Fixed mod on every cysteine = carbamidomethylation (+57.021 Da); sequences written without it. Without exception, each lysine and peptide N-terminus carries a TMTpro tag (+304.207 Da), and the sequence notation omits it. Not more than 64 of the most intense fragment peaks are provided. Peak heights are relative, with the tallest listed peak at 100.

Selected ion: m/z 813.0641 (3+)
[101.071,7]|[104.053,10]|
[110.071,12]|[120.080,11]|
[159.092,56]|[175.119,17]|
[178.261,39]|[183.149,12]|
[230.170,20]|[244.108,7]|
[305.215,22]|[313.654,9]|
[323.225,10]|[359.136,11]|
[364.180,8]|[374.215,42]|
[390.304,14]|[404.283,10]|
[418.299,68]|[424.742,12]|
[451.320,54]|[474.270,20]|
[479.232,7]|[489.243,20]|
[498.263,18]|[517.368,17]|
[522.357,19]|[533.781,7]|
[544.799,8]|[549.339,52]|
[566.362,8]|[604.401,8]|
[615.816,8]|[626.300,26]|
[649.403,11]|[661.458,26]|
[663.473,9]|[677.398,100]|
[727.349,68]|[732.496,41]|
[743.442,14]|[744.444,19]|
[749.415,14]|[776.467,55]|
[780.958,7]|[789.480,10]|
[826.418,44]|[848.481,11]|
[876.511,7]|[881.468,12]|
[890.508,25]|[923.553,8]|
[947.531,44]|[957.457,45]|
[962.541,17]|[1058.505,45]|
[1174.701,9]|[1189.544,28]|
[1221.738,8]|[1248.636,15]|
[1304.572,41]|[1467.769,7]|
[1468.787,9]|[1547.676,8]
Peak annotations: Imm-Q 101.071; Imm-M 104.053; Imm-H 110.071; Imm-W 159.092; y1 175.119; internal-GW 244.108; tag ion 305.215; y5 2+ 313.654; internal-GWD 359.136; y6 2+ 364.180; y3 374.215; a1 390.304; b1 418.299; y8 2+ 479.232; y4 489.243; b2 549.339; y5 626.300; a3 649.403; b3 677.398; y6 727.349; b4 776.467; y7 826.418; b5 890.508; b6 947.531; y8 957.457; y9 1058.505; y10 1189.544; b8 1248.636; y11 1304.572; y13 1547.676
Peptide call: IMQVNGWDMTMVTHDQAR
Match probability: 99%
Mods: only the fixed ones
Formula: C97[13C]7H166N28[15N]2O31S3
Error: +1.3 ppm
Explained intensity: 64%
Bond coverage: 16 of 17
Protein: Tax1-binding protein 3 (Tax1bp3, Q9DBG9)
Protein positions: 77-94
Taxon: Mus musculus
Neutral mass: 2436.170 Da

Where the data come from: Sample from Mus musculus. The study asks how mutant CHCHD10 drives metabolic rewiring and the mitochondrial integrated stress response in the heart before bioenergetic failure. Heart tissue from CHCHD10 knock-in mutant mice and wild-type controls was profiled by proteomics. The sample: material: heart. The digestion used trypsin. Tandem mass spectra were obtained on Orbitrap Fusion Lumos by means of HCD fragmentation.